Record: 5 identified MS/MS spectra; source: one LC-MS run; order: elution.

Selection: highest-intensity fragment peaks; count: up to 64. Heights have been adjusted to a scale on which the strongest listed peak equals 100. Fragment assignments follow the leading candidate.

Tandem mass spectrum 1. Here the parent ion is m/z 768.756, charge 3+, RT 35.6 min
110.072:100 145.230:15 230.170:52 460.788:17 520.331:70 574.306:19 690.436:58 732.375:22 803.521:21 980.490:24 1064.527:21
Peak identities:
  110.07 H immonium
  230.17 intact tag
  520.33 y3
  574.31 b3
  690.44 y5
  732.38 b5
  803.52 y6
  980.49 b7
Top candidate: [TMT6plex]-SQETGFTTHSPVLGISGK[TMT6plex] [high]

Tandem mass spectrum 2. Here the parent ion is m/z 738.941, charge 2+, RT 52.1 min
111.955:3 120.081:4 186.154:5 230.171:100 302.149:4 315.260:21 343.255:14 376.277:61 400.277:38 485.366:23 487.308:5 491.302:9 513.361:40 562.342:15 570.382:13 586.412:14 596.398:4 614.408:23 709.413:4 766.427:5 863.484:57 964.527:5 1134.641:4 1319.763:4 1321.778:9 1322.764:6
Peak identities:
  120.08 F immonium
  230.17 intact tag
  302.15 PGF internal
  315.26 a1
  343.26 b1
  376.28 y1
  400.28 b2
  485.37 a3
  491.30 y2
  513.36 b3
  562.34 y3
  586.41 a4
  596.40 b4-H2O
  614.41 b4
  709.41 y4
  766.43 y5
  863.48 y6
  964.53 y7
  1134.64 y9
Top candidate: [TMT6plex]-LGLTPGFADK[TMT6plex] [very high]

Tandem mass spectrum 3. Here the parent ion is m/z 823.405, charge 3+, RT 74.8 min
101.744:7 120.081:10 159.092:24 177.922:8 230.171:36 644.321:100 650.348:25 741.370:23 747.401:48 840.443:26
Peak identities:
  120.08 F immonium
  159.09 W immonium
  230.17 intact tag
  644.32 b4
  650.35 y3
  741.37 b5
  747.40 y4
  840.44 b6
Top candidate: [TMT6plex]-DNANPVWSAEFNFPNC[Carbamidomethyl]K[TMT6plex] [high]

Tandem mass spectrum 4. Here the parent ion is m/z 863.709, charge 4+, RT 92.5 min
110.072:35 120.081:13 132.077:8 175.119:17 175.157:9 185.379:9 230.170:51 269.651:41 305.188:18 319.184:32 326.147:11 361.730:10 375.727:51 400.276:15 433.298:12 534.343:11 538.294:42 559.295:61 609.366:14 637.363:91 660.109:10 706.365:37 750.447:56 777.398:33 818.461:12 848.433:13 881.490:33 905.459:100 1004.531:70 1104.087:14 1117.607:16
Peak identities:
  110.07 H immonium
  120.08 F immonium
  175.12 y1
  230.17 intact tag
  269.65 b3++
  319.18 b4++
  375.73 b5++
  538.29 b3
  559.30 y6
  609.37 a4
  637.36 b4
  706.37 y7
  750.45 b5
  777.40 y8
  818.46 b11++
  848.43 y9
  881.49 b6
  905.46 y10
  1004.53 y11
  1104.09 b16++
  1117.61 y12
Top candidate: [TMT6plex]-NHGVIMPDANK[TMT6plex]ENTLNQLVGAAFGAAGQR [very high]

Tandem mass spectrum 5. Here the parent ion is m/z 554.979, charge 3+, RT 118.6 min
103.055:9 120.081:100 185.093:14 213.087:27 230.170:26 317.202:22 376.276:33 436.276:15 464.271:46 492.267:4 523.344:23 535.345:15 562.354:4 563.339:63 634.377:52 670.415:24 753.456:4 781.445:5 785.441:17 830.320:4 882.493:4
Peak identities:
  120.08 F immonium
  185.09 PD-CO internal
  213.09 PD internal
  230.17 intact tag
  317.20 b1
  376.28 y1
  436.28 a2
  464.27 b2
  523.34 y2
  535.35 a3
  563.34 b3
  634.38 b4
  670.42 y3
  781.45 b5
  785.44 y4
  882.49 y5
Top candidate: [TMT6plex]-SFVAFPDFFK[TMT6plex] [very high]

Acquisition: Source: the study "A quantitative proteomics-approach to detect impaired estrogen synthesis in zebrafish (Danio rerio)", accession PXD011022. The sample under study is from Danio rerio. Zebrafish were exposed for 21 days to the aromatase inhibitor fadrozole at 0, 0.1, 1 and 10 µg/L in a fish short-term reproduction assay to link aromatase inhibition with reproductive effects. Liver and gonad proteomes of each sex were quantified by TMT-6plex, with the dose groups and replicates pooled into one multiplexed run per tissue. Sample conditions: material: liver; time: 21 days exposure. The proteins underwent trypsin digestion. MS/MS acquired on Q Exactive.